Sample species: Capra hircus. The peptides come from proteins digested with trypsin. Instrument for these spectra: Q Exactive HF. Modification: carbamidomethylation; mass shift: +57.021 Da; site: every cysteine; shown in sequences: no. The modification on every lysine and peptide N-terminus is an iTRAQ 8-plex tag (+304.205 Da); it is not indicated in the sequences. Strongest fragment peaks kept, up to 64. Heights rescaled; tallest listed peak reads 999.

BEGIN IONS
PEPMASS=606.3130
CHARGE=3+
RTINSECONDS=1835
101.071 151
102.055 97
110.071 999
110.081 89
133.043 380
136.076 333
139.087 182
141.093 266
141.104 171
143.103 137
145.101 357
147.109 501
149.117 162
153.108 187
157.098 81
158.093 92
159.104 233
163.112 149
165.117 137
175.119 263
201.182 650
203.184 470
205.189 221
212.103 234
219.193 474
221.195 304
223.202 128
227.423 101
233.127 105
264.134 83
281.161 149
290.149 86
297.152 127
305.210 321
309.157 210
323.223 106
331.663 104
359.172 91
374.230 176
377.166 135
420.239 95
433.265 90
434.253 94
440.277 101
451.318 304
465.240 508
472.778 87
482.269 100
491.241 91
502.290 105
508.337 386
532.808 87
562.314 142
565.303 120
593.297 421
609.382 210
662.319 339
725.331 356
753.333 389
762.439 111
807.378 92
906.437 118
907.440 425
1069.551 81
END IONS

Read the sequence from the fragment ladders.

With a charge of 3+, the precursor at m/z 606.3130 amounts to 1815.917 Da as a neutral molecule.

y ladder, starting at 19.018 for water plus a proton, read from the C-terminus:
y1 451.318: +432.300 = K(+304.21)
y2 508.337: +57.019 = G
y3 609.382: +101.045 = T
Difference between MH+ and the last y ion: 1207.54 = an unread stretch

For the b series, read from the N-terminus and start from a proton (1.007):
b1 465.240: +464.233 = C(+57.02) with the terminal +304.21
b2 593.297: +128.057 = Q
b3 753.333: +160.036 = C(+57.02)

Given the precursor mass, the b ion at 753.333 and the y ion at 609.382 break bonds that are 455.22 apart: an unread stretch

From these steps alone: CQC{455.22}TGK.

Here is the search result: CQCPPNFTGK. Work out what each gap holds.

PPNF accounts for the 455.22 gap (calc. 455.217).
The whole peptide comes to 1815.922 Da, against 1815.917 measured.

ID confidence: secure
Ions assigned: 101.071: imm Q, 133.043: imm C(cam), 305.210: intact tag, 451.318: y1, 465.240: b1, 508.337: y2, 532.808: y7²⁺, 565.303: a2, 593.297: b2, 609.382: y3, 725.331: a3, 753.333: b3